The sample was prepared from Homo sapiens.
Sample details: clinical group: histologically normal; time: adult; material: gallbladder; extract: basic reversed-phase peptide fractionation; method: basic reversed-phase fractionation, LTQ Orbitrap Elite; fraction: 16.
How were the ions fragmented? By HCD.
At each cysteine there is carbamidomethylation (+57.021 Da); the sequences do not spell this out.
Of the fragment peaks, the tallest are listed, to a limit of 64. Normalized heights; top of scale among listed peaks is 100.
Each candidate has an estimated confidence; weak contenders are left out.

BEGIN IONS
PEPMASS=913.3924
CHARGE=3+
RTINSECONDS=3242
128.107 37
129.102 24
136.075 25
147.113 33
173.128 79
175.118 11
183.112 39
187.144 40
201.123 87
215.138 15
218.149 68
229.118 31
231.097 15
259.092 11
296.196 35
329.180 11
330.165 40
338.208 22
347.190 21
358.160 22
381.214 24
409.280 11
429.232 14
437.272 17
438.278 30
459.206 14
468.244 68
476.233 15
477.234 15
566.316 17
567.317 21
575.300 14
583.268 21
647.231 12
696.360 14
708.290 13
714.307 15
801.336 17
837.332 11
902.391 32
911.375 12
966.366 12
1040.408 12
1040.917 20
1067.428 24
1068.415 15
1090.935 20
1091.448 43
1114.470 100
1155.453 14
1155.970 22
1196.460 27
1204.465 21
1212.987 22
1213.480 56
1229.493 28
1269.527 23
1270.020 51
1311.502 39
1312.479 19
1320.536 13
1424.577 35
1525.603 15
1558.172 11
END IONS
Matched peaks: 129.102 -> y1-H2O, 136.075 -> imm(Y), 147.113 -> y1, 173.128 -> a2, 183.112 -> b2-H2O, 187.144 -> int(TL-CO), 201.123 -> b2, 215.138 -> int(TL), 218.149 -> y2, 229.118 -> int(LD), 231.097 -> int(ET), 259.092 -> int(EE), 296.196 -> b3-H2O, 330.165 -> int(TLD), 358.160 -> int(LDE), 381.214 -> y3, 429.232 -> b4, 459.206 -> int(TLDE), 468.244 -> y4, 583.268 -> y5, 647.231 -> int(PDTSMD), 714.307 -> y6, 801.336 -> y7, 902.391 -> y8, 911.375 -> y16^2, 1040.408 -> y18^2, 1040.917 -> y18^2+i, 1090.935 -> y19^2, 1114.470 -> y10, 1155.453 -> y20^2, 1204.465 -> y21-NH3^2, 1212.987 -> y21^2, 1213.480 -> y21^2+i, 1229.493 -> y11, 1269.527 -> y22^2, 1270.020 -> y22^2+i
Top candidate: VTLDETEEGYRSEDPDTSMDSYAK
ID confidence: 99%
Intensity explained: 68%
Source protein: Carnitine O-palmitoyltransferase 1, liver isoform (CPT1A, P50416)
Residues: 418-441
Order not fixed by the main ion series: V1-T2, G9-E13, P15-D16